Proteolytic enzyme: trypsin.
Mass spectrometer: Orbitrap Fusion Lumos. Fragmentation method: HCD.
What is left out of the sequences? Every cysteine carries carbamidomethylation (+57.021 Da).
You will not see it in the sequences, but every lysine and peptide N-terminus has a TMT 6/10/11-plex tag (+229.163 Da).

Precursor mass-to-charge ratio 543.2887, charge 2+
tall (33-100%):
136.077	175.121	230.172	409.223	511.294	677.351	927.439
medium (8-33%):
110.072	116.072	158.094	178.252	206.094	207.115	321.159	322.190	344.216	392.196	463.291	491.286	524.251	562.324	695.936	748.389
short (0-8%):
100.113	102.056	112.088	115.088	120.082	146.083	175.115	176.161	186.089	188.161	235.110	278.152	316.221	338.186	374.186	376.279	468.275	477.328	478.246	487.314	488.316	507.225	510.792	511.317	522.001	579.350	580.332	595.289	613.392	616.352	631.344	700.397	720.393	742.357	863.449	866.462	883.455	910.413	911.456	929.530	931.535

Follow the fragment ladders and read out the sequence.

The precursor is at m/z 543.2887, its charge is 2+, and its neutral mass is 1084.563 Da.

The y ions, taken from the C-terminus, build up from water plus a proton (19.018):
y1 175.121: +156.103 = R
y2 338.186: +163.065 = Y
y3 409.223: +71.037 = A
y4 524.251: +115.028 = a mass that would fit D
y5 595.289: +71.038 = A
y6 742.357: +147.068 = F
Remainder from the last y ion to MH+: 343.21 = N with the terminal +229.16

The b series is read from the N-terminus and starts from a proton (1.007):
b1 344.216: +343.209 = N with the terminal +229.16
b2 491.286: +147.070 = F
b3 562.324: +71.038 = A
b4 677.351: +115.027 = a mass that would fit D
b5 748.389: +71.038 = A
b6 911.456: +163.067 = Y
Step from the final b ion to the whole peptide (MH+ - H2O): 156.10 = R

The steps fix NFA[115.027]AYR, where a mass stands for residues that they leave open.

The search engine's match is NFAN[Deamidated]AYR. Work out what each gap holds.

The gap of 115.027 is N[Deamidated], calculated 115.027.
Whole peptide: calculated 1084.550 Da, measured 1084.563.

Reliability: 0.99
Peak identities: y_3 (409.223), b_4 (677.351), y_1 (175.121), whole tag (230.172), Imm-Y (136.077), b_5 (748.389), b_1 (344.216), b_2 (491.286), y_2-NH3 (321.159), y_1-NH3 (158.094), b_3 (562.324), y_4 (524.251), int AY-CO (207.115), a_2 (463.291), y_3-NH3 (392.196), y_4-NH3 (507.225), a_5 (720.393), a_1 (316.221), y_2 (338.186), y_6 (742.357), y_5 (595.289), int AY (235.110), Imm-F (120.082), b_6 (911.456), a_6 (883.455), Imm-R-NH3 (112.088)